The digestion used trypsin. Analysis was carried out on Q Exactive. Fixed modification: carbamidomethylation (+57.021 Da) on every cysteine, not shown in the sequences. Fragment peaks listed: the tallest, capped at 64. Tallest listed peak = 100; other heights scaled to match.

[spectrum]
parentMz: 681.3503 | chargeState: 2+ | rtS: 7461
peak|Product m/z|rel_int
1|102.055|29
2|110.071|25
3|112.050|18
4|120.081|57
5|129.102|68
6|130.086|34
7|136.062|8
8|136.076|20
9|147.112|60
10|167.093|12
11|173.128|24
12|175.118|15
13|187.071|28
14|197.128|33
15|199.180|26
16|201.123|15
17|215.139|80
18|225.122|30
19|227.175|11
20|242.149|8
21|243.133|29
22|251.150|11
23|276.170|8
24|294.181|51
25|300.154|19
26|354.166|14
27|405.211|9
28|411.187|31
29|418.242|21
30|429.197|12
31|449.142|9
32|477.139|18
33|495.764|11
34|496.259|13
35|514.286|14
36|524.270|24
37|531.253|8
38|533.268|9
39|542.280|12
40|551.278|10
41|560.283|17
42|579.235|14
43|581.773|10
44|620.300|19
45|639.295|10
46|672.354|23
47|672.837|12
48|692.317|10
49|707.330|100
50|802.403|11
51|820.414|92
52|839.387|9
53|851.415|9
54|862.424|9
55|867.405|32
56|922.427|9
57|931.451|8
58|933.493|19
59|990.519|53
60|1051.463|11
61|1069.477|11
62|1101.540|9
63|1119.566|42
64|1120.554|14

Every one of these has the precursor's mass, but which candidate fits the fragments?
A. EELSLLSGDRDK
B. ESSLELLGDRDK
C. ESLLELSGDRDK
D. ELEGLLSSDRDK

ELEGLLSSDRDK, candidate D.

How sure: very strong, 99%
Fragment ions: 102.055 a1; 129.102 y1-H2O; 130.086 y1-NH3; 147.112 y1; 173.128 int(LS-CO); 187.071 int(EG); 199.180 int(LL-CO); 201.123 int(LS); 215.139 a2; 225.122 b2-H2O; 227.175 int(LL); 243.133 b2; 300.154 int(LEG); 354.166 y6^2; 411.187 b4-H2O; 418.242 y3; 429.197 b4; 495.764 y9^2; 514.286 a5; 524.270 b5-H2O; 533.268 y4; 542.280 b5; 551.278 y10-H2O^2; 560.283 y10^2; 620.300 y5; 672.837 precursor-NH3^2; 707.330 y6; 802.403 y7-H2O; 820.414 y7; 933.493 y8; 990.519 y9; 1101.540 y10-H2O; 1119.566 y10